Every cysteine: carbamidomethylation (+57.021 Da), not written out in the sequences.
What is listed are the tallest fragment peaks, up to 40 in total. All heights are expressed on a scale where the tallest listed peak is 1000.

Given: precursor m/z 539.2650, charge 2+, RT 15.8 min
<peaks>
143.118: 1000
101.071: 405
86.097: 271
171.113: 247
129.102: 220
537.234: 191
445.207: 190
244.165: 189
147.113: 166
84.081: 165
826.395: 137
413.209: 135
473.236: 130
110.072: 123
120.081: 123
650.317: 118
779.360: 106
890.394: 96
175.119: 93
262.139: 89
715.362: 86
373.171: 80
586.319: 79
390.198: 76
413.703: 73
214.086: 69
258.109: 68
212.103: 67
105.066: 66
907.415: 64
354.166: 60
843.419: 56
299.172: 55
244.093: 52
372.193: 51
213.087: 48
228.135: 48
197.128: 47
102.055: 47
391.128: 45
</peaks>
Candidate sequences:
  AVQEIM[+15.9949]QDK (99%)
Chemical formula: C44H76N12O17S
Calculated monoisotopic mass: 1076.5172 Da
Mass error: -1.6 ppm
Explained intensity: 76%
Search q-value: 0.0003
Peak assignments: 84.081 is imm. K-NH3, 86.097 is imm. L/I, 101.071 is imm. Q, 102.055 is imm. E, 129.102 is y1-H2O+, 143.118 is a2+, 147.113 is y1+, 171.113 is b2+, 228.135 is internal VQ, 244.093 is internal QD, 258.109 is internal QE, 262.139 is y2+, 299.172 is b3+, 373.171 is y3-NH3+, 390.198 is y3+, 391.128 is internal M[+15.9949]QD, 445.207 is y7-H2O++, 473.236 is y4-CH4SO+, 537.234 is y4+, 586.319 is y5-CH4SO+, 650.317 is y5+, 715.362 is y6-CH4SO+, 779.360 is y6+, 843.419 is y7-CH4SO+, 890.394 is y7-NH3+, 907.415 is y7+

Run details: The sample is from Canis lupus familiaris. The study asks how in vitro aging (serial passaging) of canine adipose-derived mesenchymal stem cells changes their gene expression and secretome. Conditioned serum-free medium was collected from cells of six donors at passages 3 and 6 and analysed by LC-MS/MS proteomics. Experimental condition: strain: adipose-derived mesenchymal stem cells; material: secretome (conditioned culture medium); health: healthy donor; medium: serum-free DMEM low glucose, 48 h; extract: TCA/deoxycholate protein precipitation, trypsin digest. Protein digestion was performed with trypsin. Source instrument: Q Exactive Plus.